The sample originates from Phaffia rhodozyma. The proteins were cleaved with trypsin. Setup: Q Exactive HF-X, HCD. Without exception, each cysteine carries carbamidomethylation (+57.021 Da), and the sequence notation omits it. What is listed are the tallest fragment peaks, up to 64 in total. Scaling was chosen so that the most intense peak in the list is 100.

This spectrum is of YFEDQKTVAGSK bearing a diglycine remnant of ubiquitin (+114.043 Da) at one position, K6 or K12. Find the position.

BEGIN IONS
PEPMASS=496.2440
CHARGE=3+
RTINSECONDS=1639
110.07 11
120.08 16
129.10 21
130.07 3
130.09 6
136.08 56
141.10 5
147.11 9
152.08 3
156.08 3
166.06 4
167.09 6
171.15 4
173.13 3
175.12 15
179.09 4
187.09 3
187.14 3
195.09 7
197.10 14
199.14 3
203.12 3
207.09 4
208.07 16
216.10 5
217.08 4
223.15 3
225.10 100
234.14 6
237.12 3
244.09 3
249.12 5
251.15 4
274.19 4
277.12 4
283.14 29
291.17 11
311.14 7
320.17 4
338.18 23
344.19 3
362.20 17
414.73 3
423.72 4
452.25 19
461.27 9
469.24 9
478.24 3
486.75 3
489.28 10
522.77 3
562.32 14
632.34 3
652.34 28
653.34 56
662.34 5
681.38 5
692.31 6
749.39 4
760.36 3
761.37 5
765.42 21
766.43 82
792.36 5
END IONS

K6 is the site: YFEDQK(gg)TVAGSK. Fits K6, not K12: y3 at 291.17, y4 at 362.20 and y6 at 562.32.

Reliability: secure, 99%
Explained peaks: 120.08 [imm F], 129.10 [y1-H2O], 130.09 [y1-NH3], 136.08 [imm Y], 147.11 [y1], 216.10 [int. AGS], 234.14 [y2], 283.14 [a2], 291.17 [y3], 311.14 [b2], 344.19 [y4-H2O], 362.20 [y4], 461.27 [y5], 562.32 [y6], 662.34 [y11 2+]
Another precursor seems to contribute: SHLYSLNR, charge 2, m/z 495.26; its peaks: 175.12 [y1], 225.10 [b2], 338.18 [b3], 489.28 [y4], 652.34 [y5], 765.42 [y6]